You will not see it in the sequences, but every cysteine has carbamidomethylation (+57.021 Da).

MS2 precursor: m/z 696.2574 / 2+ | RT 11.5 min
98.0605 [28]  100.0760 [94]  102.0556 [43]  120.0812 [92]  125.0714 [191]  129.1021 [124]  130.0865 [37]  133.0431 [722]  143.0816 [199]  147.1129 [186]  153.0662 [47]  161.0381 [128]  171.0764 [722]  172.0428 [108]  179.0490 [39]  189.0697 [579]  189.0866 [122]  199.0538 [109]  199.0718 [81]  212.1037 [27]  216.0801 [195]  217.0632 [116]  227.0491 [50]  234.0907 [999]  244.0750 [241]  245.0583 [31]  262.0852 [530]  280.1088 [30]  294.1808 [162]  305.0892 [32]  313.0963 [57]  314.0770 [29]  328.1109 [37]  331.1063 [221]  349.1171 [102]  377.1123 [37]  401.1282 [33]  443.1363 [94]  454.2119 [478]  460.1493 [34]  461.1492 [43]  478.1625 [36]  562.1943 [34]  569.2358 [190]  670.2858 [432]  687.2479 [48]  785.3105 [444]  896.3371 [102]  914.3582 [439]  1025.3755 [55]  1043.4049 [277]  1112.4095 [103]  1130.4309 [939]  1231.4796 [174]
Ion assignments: 234.0907 is a2 | 1130.4309 is y9 | 171.0764 is TS-H2O internal | 133.0431 is a1 | 262.0852 is b2 | 454.2119 is y3 | 785.3105 is y6 | 914.3582 is y7 | 670.2858 is y5 | 1043.4049 is y8 | 244.0750 is b2-H2O | 331.1063 is b3-H2O | 569.2358 is y4 | 147.1129 is y1 | 1231.4796 is y10 | 294.1808 is y2 | 129.1021 is y1-H2O | 189.0866 is TS internal | 1112.4095 is y9-H2O | 896.3371 is y7-H2O | 349.1171 is b3 | 120.0812 is imm(F) | 687.2479 is precursor-H2O(2+) | 102.0556 is imm(E) | 461.1492 is SEED internal | 130.0865 is y1-NH3 | 377.1123 is TDC internal | 478.1625 is b4 | 460.1493 is b4-H2O
Hits:
- CTSEEDTDCFK, confident
Elemental formula: C54H82N14O25S2; Calculated mass: 1390.5017 Da; Protein: Lipoprotein (MXAN_7089, Q1CWM1); Protein positions: 168-178; Observed mass: 1390.500 Da

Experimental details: Species of origin: Myxococcus xanthus DK 1622. Experimental condition: strain: DK1622 derivative. Proteins were cut into peptides with trypsin. Mass spectrometer: Q Exactive.